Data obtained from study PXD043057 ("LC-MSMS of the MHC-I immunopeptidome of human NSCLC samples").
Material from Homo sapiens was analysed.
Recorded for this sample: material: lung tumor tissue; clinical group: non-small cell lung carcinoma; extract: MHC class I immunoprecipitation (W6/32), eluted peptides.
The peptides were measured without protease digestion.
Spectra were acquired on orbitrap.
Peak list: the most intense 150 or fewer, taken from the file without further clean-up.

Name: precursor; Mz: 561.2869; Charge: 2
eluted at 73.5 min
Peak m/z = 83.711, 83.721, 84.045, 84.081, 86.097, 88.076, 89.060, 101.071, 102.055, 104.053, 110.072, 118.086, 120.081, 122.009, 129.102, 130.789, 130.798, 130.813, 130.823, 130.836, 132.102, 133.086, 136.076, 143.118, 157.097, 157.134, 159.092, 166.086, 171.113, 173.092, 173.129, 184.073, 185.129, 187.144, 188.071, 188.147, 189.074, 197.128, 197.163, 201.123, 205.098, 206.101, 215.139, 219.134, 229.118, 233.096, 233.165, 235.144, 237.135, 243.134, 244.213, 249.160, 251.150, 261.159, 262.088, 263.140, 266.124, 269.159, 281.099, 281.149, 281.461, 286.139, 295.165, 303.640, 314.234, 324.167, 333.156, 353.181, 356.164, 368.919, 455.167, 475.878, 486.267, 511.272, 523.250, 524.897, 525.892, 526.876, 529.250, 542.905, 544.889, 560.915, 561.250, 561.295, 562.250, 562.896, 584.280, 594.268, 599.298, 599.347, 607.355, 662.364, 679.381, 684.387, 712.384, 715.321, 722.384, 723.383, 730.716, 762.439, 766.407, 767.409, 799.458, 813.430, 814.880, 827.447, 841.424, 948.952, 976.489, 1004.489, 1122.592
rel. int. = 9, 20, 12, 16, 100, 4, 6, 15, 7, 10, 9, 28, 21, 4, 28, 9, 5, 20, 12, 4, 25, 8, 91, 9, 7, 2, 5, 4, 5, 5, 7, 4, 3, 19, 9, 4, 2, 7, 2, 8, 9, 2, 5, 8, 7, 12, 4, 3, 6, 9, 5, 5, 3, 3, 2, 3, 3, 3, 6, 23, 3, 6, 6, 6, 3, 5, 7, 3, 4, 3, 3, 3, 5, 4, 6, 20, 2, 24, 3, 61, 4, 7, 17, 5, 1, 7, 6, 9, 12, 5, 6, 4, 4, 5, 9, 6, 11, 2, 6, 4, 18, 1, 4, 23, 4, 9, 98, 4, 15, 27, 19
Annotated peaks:
- 118.086: y1+ +V
- 281.149: y2+ +Y
- 679.381: y5+ +RIE
- 766.407: y6+ +S
- 356.164: b3+ +(pyro)-QMI
- 599.298: b5+ +SR
- 712.384: b6+ +I
- 841.424: b7+ +E
- 1004.489: b8+ +Y
- 263.140: y2-H2O+
- 84.045: a1+
- 684.387: a6+
- 813.430: a7+
- 976.489: a8+
- 486.267: internal-SRIE
- 86.097: imm L/I
- 101.071: imm Q
- 102.055: imm E
- 104.053: imm M
- 136.076: imm Y
- 767.409: y6+ M+1
Likeliest peptide: (pyro)-QMISRIEYV, probability 99%
Formula: C50H80N12O15S
Theoretical neutral mass: 1120.5587 Da
Mass error: +0.5 ppm
Intensity explained: 42%
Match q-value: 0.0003
Residues whose order the peaks leave open: Q1-I3